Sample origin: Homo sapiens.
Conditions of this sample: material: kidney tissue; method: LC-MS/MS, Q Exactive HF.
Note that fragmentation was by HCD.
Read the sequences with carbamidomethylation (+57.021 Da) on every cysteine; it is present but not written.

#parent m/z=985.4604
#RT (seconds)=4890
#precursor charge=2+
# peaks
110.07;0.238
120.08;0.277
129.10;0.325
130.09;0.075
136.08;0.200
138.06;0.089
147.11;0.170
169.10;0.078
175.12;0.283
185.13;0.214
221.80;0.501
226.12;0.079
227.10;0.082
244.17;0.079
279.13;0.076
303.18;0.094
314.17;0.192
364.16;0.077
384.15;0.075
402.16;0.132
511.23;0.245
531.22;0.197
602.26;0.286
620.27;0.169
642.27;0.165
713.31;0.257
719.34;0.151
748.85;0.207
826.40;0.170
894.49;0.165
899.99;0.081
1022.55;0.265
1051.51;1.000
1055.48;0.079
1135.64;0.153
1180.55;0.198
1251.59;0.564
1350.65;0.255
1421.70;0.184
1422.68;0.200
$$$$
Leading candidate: N(+0.98)AGTGFAVAEPQIAMFCGK (prob. 0.99)
Modifications: deamidation on N1 | Formula: C86H132N22O27S2 | Bond coverage: 12 of 18 | Protein: Amyloid beta precursor like protein 2 (APLP2, Q06481) | Location: 40-58 | Stretches of unproven order: N1-G5, P11-Q12, C17-G18
Marked peaks: 147.11: y1 +K | 364.16: y3 +CG | 511.23: y4 +F | 642.27: y5 +M | 713.31: y6 +A | 826.40: y7 +I | 1051.51: y9 +PQ | 1180.55: y10 +E | 1251.59: y11 +A | 1350.65: y12 +V | 1421.70: y13 +A | 402.16: b5 | 620.27: b7 +FA | 719.34: b8 +V | 129.10: y1-H2O | 130.09: y1-NH3 | 384.15: b5-H2O | 531.22: b6-H2O | 602.26: b7-H2O | 185.13: internal-IA | 226.12: internal-PQ | 227.10: internal-EP | 120.08: imm F